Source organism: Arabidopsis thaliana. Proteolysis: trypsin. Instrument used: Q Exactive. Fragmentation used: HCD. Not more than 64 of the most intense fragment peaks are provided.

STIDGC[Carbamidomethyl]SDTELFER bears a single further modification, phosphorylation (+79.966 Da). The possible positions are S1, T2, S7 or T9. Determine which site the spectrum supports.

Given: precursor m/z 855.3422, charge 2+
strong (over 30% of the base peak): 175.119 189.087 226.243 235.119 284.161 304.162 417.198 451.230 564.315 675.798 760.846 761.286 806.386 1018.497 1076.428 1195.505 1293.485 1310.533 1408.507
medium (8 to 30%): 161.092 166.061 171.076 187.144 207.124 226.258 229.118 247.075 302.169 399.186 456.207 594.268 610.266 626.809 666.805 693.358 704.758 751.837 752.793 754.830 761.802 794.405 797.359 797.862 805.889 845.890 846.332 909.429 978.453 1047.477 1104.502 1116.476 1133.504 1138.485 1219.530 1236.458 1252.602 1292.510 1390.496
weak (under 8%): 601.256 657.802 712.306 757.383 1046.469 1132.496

It is on S7, making the peptide STIDGC[Carbamidomethyl]S[Phospho]DTELFER. When tested against y6 at 794.405 and y7 at 909.429, the placement at S7 holds and the placement at T9 does not. The ions b2 at 189.087, y10 at 1293.485 and y11 at 1408.507 fit S7 and not T2. The evidence from b2 at 189.087, y10 at 1293.485 and y11 at 1408.507 fits S7 and not S1.

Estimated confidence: 0.99
Peak labels:
ion	m/z
a2	161.092
b2-H2O	171.076
y1	175.119
b2	189.087
internal ID	229.118
b3-H2O	284.161
b3	302.169
y2	304.162
b4-H2O	399.186
b4	417.198
y3	451.230
b5-H2O	456.207
y4	564.315
y5	693.358
y11^2+	704.758
y12-H3PO4^2+	712.306
y12-NH3^2+	752.793
y6	794.405
p-H2O^2+	846.332
y7	909.429
y8-H3PO4	978.453
y8	1076.428
y9-H3PO4	1138.485
y10-H3PO4	1195.505
y9	1236.458
y10	1293.485
y11-H3PO4	1310.533
y11-H2O	1390.496
y11	1408.507